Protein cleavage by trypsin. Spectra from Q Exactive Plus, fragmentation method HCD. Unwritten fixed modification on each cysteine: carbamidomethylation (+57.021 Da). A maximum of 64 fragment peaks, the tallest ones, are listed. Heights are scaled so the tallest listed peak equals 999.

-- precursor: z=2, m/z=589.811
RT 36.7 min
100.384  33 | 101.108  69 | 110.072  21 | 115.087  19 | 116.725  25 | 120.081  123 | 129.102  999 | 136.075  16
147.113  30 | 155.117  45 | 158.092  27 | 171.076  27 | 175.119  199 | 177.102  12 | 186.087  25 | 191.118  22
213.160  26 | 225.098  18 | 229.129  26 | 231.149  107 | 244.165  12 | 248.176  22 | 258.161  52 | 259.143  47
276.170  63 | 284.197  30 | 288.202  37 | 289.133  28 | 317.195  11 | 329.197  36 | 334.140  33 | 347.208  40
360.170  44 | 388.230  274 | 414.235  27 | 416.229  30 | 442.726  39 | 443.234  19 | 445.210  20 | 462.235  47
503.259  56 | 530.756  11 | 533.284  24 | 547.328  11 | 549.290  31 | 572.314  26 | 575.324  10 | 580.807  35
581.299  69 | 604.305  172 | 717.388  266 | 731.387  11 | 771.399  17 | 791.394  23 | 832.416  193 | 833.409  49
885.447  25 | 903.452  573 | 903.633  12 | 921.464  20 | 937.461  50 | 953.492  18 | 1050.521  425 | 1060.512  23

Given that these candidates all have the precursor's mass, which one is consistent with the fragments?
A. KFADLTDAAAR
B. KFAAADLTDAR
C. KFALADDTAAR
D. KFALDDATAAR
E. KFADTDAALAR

A, namely KFADLTDAAAR. The b and y ion matches total 14 for A, 10 for B, 8 for C, 10 for D and 8 for E.

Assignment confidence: very strong, 99%
Annotated peaks: y(1) (175.119) | y(3) (317.195) | y(4) (388.230) | y(5) (503.259) | y(6) (604.305) | y(7) (717.388) | y(8) (832.416) | y(9) (903.452) | y(10) (1050.521) | b(2) (276.170) | b(3) (347.208) | b(4) (462.235) | b(5) (575.324) | b(7) (791.394) | y(1)-NH3 (158.092) | y(2)-NH3 (229.129) | y(9)-H2O (885.447) | b(2)-H2O (258.161) | b(2)-NH3 (259.143) | b(3)-H2O (329.197) | b(4)-NH3 (445.210) | a(1) (101.108) | a(2) (248.176) | p-H2O^2+ (580.807) | p-NH3^2+ (581.299) | internal FAD (334.140) | imm F (120.081)